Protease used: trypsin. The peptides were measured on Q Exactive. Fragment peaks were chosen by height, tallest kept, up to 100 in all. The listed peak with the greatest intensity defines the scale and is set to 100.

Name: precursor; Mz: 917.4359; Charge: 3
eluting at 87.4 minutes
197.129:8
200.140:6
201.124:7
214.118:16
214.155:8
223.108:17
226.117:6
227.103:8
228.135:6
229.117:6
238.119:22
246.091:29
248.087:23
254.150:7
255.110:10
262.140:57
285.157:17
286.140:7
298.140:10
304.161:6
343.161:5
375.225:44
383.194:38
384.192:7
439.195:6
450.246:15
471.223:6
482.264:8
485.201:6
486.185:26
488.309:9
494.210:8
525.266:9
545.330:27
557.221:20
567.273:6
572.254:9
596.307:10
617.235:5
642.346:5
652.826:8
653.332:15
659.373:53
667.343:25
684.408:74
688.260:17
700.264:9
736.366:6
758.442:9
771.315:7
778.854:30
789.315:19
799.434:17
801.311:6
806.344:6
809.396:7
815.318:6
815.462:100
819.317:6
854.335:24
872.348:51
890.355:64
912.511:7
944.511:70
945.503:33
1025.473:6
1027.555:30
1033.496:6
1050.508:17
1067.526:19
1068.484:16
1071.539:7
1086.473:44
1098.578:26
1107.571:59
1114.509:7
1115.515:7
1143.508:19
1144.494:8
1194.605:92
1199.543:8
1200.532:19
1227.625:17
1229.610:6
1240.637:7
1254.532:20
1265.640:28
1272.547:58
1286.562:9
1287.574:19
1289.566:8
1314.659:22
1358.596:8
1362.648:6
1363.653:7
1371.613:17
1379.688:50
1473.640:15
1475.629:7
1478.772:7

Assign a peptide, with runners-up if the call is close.
APESGDMTTPVGEVNASYEGVNGLIDK, probability 98%

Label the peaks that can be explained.
int. PV = 197.129, int. EV-CO = 201.124, int. VN = 214.118, int. PE = 227.103, int. EV = 229.117, int. PVG = 254.150, y2 = 262.140, int. VNA = 285.157, int. VGE = 286.140, b3 = 298.140, int. EVN = 343.161, y3 = 375.225, int. PVGE = 383.194, int. PVGEV = 482.264, int. PESGD = 486.185, y4 = 488.309, y5 = 545.330, b6 = 557.221, int. PVGEVN = 596.307, y6-NH3 = 642.346, y6 = 659.373, b7 = 688.260, y7 = 758.442, b8 = 789.315, y8 = 815.462, b9-H2O = 872.348, b9 = 890.355, y9 = 944.511, b11 = 1086.473, y10 = 1107.571, b12 = 1143.508, y11 = 1194.605, b13-H2O = 1254.532, y12 = 1265.640, b13 = 1272.547, y13-NH3 = 1362.648, y13-NH3 isotope = 1363.653, b14 = 1371.613, y13 = 1379.688

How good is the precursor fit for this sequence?
The computed m/z is 917.4324; the error is therefore +3.9 ppm.